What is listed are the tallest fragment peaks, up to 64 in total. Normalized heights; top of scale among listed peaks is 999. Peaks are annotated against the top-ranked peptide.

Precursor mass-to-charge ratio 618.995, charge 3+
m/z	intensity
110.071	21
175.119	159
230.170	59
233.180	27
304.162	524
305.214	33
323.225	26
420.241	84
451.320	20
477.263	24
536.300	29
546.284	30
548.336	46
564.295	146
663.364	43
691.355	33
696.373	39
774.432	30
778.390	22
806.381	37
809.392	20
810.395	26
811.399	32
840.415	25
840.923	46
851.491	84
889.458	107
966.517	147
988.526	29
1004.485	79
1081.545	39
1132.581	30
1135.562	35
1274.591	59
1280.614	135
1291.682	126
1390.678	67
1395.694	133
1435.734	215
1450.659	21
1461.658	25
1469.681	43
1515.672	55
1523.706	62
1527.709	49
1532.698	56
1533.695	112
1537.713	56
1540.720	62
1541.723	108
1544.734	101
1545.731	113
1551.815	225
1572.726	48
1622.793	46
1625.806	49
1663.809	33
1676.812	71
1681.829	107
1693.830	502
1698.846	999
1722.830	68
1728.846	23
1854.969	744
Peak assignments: 175.119 is y1, 304.162 is y2, 851.491 is y4, 966.517 is y5, 1081.545 is y6, 1291.682 is y8, 1435.734 is y10, 420.241 is b1, 477.263 is b2, 564.295 is b3, 774.432 is b5, 889.458 is b6, 1004.485 is b7, 1551.815 is b9, 546.284 is b3-18, 536.300 is a3, 1854.969 is precursor, 663.364 is int DDK(tmtpro), 778.390 is int DDK(tmtpro)D, 988.526 is int PLDDK(tmtpro)D, 305.214 is cleaved tag
Peptide: (tmtpro)-DGSPLDDK(tmtpro)DER
Estimated confidence: very strong, 99%
Competing matches: none
PTMs: a TMTpro tag on the N-terminus and a TMTpro tag on K8; Theoretical neutral mass: 1853.9616 Da; Intensity explained: 44%; Cleavages seen: 8 of 10; Neutral mass: 1853.963 Da

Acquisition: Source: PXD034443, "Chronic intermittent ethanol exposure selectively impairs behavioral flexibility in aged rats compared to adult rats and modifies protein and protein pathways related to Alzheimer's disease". The specimen is from Rattus norvegicus. Conditions of this sample: material: hippocampus; time: young adult (8 weeks old at start); tmt mix: ethanol gavage and water gavage rats; fraction: 12. The proteins underwent trypsin digestion. Instrument: Q Exactive HF.